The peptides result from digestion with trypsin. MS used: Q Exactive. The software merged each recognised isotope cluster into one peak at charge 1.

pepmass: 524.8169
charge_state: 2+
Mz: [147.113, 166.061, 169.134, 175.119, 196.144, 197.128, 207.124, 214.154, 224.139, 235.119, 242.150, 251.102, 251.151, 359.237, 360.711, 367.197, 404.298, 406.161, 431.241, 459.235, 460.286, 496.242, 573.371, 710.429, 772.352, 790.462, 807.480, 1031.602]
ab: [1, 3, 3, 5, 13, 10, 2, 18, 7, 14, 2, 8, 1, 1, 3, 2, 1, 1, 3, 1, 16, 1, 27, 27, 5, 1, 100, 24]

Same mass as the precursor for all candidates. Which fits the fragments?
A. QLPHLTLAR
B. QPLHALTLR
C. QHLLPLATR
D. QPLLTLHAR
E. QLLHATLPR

Candidate A.

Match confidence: very strong, 99%
Identified fragments: 175.119 y1, 207.124 internal PH-CO, 214.154 a2, 224.139 b2-H2O, 235.119 internal PH, 242.150 b2, 251.151 internal HL, 359.237 y3, 459.235 b4-NH3, 460.286 y4, 573.371 y5, 710.429 y6, 790.462 y7-NH3, 807.480 y7